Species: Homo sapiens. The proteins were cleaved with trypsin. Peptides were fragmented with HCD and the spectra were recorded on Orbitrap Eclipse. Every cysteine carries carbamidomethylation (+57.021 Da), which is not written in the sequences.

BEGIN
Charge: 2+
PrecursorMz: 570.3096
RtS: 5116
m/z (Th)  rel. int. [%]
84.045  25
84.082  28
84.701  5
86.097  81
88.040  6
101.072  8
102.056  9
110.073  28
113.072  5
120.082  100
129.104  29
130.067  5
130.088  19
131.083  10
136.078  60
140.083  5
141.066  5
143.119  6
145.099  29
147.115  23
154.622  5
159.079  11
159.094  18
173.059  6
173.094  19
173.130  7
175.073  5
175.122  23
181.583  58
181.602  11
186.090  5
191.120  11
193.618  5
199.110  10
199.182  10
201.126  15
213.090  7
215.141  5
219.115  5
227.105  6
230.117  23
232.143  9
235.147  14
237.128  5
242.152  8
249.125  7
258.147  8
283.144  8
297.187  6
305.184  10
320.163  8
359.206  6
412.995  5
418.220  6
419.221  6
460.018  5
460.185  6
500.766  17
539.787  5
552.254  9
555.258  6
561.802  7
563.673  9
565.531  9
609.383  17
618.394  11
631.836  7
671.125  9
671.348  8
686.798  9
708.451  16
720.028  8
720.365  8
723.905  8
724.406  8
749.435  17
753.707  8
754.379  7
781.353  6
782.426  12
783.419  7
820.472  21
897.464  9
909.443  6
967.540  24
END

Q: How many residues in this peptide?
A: Length: 11 residues.

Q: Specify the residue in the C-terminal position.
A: Lysine, K.

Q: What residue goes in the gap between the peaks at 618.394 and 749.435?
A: It works out to 131.041, which fits methionine (M) (residue mass 131.040).

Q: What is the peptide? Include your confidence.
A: TAFAMLSLGTK (99%)

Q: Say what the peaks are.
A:
imm. F: 120.082
imm. L/I: 86.097
y1-H2O+: 129.104
a2+: 145.099
imm. K-NH3: 84.082
y9+: 967.540
y1+: 147.115
y8+: 820.472
y1-NH3+: 130.088
b2+: 173.094
y7+: 749.435
y6+: 618.394
y3+: 305.184
internal-SLG: 258.147
b3+: 320.163
prec-NH3++: 561.802

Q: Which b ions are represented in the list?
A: b2 and b3.